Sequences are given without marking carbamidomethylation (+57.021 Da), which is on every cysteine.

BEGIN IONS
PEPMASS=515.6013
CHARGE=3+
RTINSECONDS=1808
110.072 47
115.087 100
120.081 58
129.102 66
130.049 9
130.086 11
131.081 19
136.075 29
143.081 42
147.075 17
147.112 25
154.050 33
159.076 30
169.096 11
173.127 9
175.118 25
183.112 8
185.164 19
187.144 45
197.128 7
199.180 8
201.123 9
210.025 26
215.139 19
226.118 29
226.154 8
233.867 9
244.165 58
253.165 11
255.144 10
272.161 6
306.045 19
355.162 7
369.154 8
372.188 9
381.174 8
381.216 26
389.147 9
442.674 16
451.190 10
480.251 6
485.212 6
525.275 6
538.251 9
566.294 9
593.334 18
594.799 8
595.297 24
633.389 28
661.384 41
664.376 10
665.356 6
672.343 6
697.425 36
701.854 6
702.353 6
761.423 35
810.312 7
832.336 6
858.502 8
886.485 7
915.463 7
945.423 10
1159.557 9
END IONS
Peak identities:
147.112: y1
244.165: y2
525.275: y5
672.343: y6
915.463: y8
538.251: y9²⁺
594.799: y10²⁺
701.854: y12²⁺
143.081: b1
129.102: y1-H2O
130.086: y1-NH3
226.154: y2-H2O
226.118: b2-H2O
115.087: a1
389.147: int LCD
110.072: imm H
120.081: imm F
702.353: y12²⁺ isotope
Likeliest peptide: [Carbamyl]-VTILCDKFSGHPK
Reliability: 99%
Formula: C68H109N19O20S
Calculated mass: 1543.7817 Da
Error: +0.2 ppm
Intensity explained: 41%
Backbone bonds with an ion: 8 of 12
Observed mass: 1543.782 Da

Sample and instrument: Sampled organism(s): Homo sapiens. Sample conditions: material: lung tissue; clinical group: adjacent non-tumor lung; method: label-free LC-MS/MS, Q Exactive, basic reversed-phase fractionation; fraction: bRPLC fraction 02. Proteins were cut into peptides with trypsin. The experiment used HCD for fragmentation.